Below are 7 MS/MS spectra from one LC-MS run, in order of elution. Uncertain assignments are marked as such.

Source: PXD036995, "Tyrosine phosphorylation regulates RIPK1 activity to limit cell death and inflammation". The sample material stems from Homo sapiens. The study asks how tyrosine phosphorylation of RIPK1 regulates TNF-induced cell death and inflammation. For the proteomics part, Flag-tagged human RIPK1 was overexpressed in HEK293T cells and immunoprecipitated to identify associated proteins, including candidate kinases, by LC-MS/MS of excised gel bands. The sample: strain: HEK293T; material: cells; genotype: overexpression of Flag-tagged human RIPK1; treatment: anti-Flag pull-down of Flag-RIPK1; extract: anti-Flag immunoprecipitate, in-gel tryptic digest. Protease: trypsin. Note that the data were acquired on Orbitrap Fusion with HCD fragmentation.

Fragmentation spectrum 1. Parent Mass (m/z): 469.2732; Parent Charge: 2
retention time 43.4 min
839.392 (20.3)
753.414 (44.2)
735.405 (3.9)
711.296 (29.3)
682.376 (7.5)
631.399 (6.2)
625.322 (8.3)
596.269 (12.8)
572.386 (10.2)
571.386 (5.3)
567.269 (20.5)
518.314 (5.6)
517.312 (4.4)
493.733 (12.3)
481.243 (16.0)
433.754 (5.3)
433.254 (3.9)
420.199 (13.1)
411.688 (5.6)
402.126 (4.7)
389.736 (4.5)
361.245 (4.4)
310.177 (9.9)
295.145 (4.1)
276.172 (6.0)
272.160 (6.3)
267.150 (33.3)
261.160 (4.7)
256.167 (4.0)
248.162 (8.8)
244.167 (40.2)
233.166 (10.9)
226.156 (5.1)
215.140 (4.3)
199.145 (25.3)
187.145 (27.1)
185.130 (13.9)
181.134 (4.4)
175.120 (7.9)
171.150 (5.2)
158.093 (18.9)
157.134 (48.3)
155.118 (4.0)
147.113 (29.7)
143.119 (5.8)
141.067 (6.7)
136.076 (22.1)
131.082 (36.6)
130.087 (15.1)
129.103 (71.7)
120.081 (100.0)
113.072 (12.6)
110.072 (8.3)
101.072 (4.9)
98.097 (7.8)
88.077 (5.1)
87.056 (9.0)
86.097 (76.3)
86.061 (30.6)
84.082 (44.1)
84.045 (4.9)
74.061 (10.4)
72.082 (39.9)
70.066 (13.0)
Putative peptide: AIAALISEK with a sodium ion in place of a proton (+21.982 Da); the site is not settled - 0.55
Measured neutral mass: 936.532 Da
Peak annotations:
84.082 → K-NH3 immonium
86.097 → L/I immonium
129.103 → y1-H2O
130.087 → y1-NH3
147.113 → y1
157.134 → a2
185.130 → b2
256.167 → b3
433.754 → y8^2+
682.376 → y6
735.405 → y7-H2O
753.414 → y7

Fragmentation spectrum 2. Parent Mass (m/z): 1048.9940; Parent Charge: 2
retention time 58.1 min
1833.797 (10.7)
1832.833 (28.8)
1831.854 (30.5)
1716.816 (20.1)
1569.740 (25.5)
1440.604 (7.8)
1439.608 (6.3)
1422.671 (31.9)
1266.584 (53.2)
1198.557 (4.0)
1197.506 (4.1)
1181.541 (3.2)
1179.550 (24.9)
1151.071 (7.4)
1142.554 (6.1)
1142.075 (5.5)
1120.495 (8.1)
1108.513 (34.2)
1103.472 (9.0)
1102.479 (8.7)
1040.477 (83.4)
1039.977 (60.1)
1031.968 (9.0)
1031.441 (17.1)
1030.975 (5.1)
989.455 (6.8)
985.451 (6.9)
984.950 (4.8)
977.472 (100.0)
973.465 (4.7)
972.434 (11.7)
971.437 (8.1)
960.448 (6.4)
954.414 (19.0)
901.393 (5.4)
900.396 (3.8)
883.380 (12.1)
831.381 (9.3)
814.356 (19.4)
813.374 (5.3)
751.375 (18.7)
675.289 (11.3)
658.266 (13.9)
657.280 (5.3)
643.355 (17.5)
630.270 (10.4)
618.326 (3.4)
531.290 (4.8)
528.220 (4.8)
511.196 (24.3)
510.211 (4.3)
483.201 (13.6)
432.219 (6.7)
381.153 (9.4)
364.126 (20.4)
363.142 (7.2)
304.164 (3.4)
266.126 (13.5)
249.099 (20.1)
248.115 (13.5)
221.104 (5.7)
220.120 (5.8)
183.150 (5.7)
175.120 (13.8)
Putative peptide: QHDFFK[+27.9949]SAMPEGYVQER - 0.90
Chemical formula: C93H133N25O29S
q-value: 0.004
Source protein: Green fluorescent protein (GFP, P42212)
Protein's organism: Aequorea victoria
Measured neutral mass: 2095.973 Da
Order not fixed by the main ion series: P10-E11, G12-Y13
Peak annotations:
175.120 → y1
248.115 → b2-H2O
249.099 → b2-NH3
266.126 → b2
304.164 → y2
363.142 → b3-H2O
364.126 → b3-NH3
381.153 → b3
432.219 → y3
510.211 → b4-H2O
511.196 → b4-NH3
528.220 → b4
531.290 → y4
657.280 → b5-H2O
658.266 → b5-NH3
675.289 → b5
751.375 → y6
813.374 → b6-H2O
814.356 → b6-NH3
831.381 → b6
900.396 → b7-H2O
901.393 → b7-NH3
960.448 → y8-NH3
971.437 → b8-H2O
972.434 → b8-NH3
977.472 → y8
984.950 → y16^2+
985.451 → y16^2+ iso1
989.455 → b8
1039.977 → prec-H2O^2+
1040.477 → prec-NH3^2+
1102.479 → b9-H2O
1103.472 → b9-NH3
1108.513 → y9
1120.495 → b9
1179.550 → y10
1266.584 → y11
1422.671 → y12
1569.740 → y13
1716.816 → y14
1831.854 → y15

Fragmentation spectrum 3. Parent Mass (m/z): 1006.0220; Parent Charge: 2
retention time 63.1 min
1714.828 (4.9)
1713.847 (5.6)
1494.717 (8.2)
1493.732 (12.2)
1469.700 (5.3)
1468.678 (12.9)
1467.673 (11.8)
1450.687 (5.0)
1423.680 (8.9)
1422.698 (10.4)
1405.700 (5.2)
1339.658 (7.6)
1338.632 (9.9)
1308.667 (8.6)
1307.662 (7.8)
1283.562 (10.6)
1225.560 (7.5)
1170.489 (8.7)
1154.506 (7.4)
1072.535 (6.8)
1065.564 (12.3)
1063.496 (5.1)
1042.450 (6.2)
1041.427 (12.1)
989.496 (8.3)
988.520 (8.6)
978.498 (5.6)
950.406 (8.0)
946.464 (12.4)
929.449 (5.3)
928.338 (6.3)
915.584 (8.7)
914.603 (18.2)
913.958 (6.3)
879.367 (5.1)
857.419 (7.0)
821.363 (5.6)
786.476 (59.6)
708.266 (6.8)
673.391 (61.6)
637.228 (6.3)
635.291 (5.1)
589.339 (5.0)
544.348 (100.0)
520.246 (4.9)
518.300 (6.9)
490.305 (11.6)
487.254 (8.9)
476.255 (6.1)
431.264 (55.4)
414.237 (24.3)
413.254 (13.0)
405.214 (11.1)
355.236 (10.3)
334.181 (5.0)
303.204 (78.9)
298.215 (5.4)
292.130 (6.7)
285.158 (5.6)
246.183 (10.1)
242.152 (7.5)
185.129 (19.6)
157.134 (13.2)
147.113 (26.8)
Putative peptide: ALLGYADNQC[+47.9847]KLELQGVK - 0.90
Chemical formula: C86H143N23O30S
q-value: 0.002
Source protein: Glyoxalase domain-containing protein 4 (GLOD4, Q9HC38)
Protein's organism: Homo sapiens
Measured neutral mass: 2010.029 Da
Order not fixed by the main ion series: A1-L2, N8-Q9, C10-K11
Peak annotations:
147.113 → y1
157.134 → a2
185.129 → b2
242.152 → int LQ
246.183 → y2
285.158 → int QGV
292.130 → int GYA
298.215 → b3
303.204 → y3
334.181 → int LGY
355.236 → b4
405.214 → int LGYA
413.254 → y4-H2O
414.237 → y4-NH3
431.264 → y4
490.305 → a5
518.300 → b5
544.348 → y5
589.339 → b6
673.391 → y6
786.476 → y7
857.419 → y15^2+
913.958 → y16^2+
929.449 → b9-NH3
946.464 → b9
1065.564 → y9
1225.560 → b11
1307.662 → y11
1308.667 → y11 iso1
1338.632 → b12
1422.698 → y12
1493.732 → y13

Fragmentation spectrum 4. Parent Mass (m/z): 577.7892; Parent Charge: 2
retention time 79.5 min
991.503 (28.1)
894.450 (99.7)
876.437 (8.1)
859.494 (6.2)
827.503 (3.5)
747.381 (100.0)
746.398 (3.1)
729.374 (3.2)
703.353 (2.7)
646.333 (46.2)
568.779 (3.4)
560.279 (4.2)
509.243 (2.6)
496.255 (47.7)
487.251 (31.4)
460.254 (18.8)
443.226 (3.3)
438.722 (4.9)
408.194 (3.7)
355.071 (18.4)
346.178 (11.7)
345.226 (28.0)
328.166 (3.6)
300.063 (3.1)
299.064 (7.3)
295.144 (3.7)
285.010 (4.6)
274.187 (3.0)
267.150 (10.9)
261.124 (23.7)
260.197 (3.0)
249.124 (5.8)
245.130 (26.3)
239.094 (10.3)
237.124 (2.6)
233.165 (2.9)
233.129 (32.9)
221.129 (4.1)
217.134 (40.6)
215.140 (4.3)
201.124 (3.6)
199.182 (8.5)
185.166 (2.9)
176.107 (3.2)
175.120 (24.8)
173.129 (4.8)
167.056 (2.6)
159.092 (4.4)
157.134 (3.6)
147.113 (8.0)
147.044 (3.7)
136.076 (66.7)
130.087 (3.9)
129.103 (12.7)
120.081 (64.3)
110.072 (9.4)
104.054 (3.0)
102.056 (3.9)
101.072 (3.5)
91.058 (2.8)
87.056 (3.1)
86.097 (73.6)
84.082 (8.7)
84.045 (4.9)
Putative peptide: YPFTWDAVR - 0.99
Chemical formula: C56H75N13O14
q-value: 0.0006
Source protein: Maltose/maltodextrin-binding periplasmic protein (malE, P0AEX9)
Protein's organism: Escherichia coli
Measured neutral mass: 1153.564 Da
Order not fixed by the main ion series: none
Peak annotations:
120.081 → F immonium
136.076 → Y immonium
159.092 → W immonium
175.120 → y1
217.134 → int PF-CO
221.129 → int FT-CO
233.129 → a2
245.130 → int PF
249.124 → int FT
261.124 → b2
274.187 → y2
328.166 → int PFT-H2O
345.226 → y3
346.178 → int PFT
408.194 → b3
438.722 → y7-H2O^2+
443.226 → y4-NH3
460.254 → y4
487.251 → y8-H2O^2+
496.255 → y8^2+
509.243 → b4
568.779 → prec-H2O^2+
646.333 → y5
729.374 → y6-H2O
747.381 → y6
876.437 → y7-H2O
894.450 → y7
991.503 → y8

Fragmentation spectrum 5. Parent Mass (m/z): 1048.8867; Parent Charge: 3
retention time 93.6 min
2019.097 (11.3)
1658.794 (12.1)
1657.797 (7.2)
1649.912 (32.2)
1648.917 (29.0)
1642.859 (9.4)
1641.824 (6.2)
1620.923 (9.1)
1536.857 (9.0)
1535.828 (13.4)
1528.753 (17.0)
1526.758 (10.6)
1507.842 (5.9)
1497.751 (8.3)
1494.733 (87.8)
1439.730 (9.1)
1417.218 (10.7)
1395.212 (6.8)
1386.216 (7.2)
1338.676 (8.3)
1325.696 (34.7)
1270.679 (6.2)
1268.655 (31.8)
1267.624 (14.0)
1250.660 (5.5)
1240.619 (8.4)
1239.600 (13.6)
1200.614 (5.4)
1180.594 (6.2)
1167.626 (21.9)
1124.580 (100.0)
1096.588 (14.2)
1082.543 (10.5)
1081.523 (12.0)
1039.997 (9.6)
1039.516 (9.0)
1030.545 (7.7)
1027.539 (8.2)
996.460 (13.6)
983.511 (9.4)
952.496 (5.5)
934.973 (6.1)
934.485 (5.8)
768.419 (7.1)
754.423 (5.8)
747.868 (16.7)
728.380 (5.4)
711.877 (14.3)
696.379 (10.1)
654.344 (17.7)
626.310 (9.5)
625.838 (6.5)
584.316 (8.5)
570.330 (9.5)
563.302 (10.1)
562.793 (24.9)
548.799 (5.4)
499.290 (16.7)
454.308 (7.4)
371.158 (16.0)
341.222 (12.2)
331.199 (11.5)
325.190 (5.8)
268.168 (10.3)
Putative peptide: RPLDVDWTLATGPLLPSADPPC[+57.0215]SLAPAPSK selected as M+2 - 0.99
Chemical formula: C141H224N36O43S
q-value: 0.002
Source protein: Uncharacterized protein C15orf39 (C15orf39, Q6ZRI6)
Protein's organism: Homo sapiens
Measured neutral mass: 3143.638 Da (M+2 peak)
Order not fixed by the main ion series: R1-D6, W7-T8, P16-A18, P21-L24, P26-A27, P28-K30
Peak annotations:
268.168 → int GPL
331.199 → y3
371.158 → int PSAD
499.290 → y5
548.799 → b9^2+
562.793 → y11^2+
570.330 → y6
584.316 → b10^2+
625.838 → b11-H2O^2+
654.344 → b12-H2O^2+
696.379 → b6
711.877 → b13^2+
747.868 → y15^2+
768.419 → b14^2+
983.511 → b8
1027.539 → y10
1096.588 → b9
1124.580 → y11
1167.626 → b10
1239.600 → y12
1250.660 → b11-H2O
1268.655 → b11
1325.696 → b12
1494.733 → y15
1507.842 → a14
1535.828 → b14
1620.923 → a15
1648.917 → b15
1649.912 → b15 iso1
2019.097 → b19

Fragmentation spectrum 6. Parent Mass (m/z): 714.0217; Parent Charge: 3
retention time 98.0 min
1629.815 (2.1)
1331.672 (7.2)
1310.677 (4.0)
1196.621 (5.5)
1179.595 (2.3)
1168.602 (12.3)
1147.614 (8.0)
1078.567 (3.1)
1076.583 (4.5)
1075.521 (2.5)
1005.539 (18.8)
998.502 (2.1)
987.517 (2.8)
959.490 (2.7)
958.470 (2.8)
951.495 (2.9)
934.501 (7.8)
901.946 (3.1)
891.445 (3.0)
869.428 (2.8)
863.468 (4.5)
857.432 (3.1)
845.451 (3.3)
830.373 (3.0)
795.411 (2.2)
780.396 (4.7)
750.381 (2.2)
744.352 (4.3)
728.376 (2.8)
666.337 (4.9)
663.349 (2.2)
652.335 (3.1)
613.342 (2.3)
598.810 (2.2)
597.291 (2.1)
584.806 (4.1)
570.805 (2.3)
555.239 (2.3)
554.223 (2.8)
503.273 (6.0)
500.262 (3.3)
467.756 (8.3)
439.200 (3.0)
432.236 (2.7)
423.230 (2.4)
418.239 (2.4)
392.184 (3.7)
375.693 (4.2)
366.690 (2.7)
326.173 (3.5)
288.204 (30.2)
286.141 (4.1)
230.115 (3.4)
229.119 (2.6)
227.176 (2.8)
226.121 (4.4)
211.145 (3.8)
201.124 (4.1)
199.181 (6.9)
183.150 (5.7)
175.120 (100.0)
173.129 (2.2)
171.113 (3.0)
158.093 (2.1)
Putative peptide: AAPLDSIHSLAAYYIDC[+47.9847]IR - 0.40
Measured neutral mass: 2139.043 Da
Peak annotations:
158.093 → y1-NH3
173.129 → int SI-CO
175.120 → y1
183.150 → int PL-CO
201.124 → int SI
211.145 → int PL
229.119 → int LD
288.204 → y2
326.173 → int PLD
392.184 → int YID
439.200 → y3
503.273 → b10^2+
554.223 → y4
663.349 → int PLDSIH
728.376 → b14-H2O^2+
830.373 → y6
1005.539 → b10
1076.583 → b11
1147.614 → b12
1310.677 → b13

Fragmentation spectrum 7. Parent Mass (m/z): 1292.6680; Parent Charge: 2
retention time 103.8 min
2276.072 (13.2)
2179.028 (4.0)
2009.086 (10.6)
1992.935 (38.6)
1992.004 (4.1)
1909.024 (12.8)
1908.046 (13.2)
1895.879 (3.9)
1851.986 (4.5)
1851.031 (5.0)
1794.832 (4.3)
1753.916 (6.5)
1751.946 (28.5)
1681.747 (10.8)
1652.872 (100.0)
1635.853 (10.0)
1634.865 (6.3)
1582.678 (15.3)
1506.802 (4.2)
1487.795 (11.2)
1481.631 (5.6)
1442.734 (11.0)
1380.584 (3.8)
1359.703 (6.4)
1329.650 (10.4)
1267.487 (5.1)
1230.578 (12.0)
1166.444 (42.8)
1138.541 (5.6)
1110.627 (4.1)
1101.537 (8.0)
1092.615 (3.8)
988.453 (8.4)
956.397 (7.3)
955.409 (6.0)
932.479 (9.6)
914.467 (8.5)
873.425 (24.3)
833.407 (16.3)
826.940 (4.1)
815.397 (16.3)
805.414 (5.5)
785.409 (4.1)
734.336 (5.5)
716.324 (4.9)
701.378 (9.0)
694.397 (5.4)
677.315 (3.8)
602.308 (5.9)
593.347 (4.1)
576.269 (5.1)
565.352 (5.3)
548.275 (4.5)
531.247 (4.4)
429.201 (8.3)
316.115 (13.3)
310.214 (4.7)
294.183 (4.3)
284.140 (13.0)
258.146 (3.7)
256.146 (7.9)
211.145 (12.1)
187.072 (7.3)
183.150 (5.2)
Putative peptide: GEELFTGVVPILVELDGDVNGHKF - 0.99
Chemical formula: C118H182N28O37
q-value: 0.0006
Source protein: Green fluorescent protein (GFP, P42212)
Protein's organism: Aequorea victoria
Measured neutral mass: 2583.321 Da
Order not fixed by the main ion series: G1-E2, P10-I11, G17-D18, N20-H22, K23-F24
Peak annotations:
183.150 → int PI-CO
187.072 → b2
211.145 → int PI
258.146 → int TGV
294.183 → y2
310.214 → int VPI
316.115 → b3
429.201 → b4
548.275 → a5
576.269 → b5
602.308 → y5
677.315 → b6
701.378 → y6
716.324 → b7-H2O
734.336 → b7
805.414 → a8
815.397 → b8-H2O
826.940 → y15^2+
833.407 → b8
873.425 → y8
914.467 → b9-H2O
932.479 → b9
988.453 → y9
1101.537 → y10
1230.578 → y11
1329.650 → y12
1442.734 → y13
1634.865 → y15-H2O
1635.853 → y15-NH3
1652.872 → y15
1751.946 → y16
1908.046 → y18
2009.086 → y19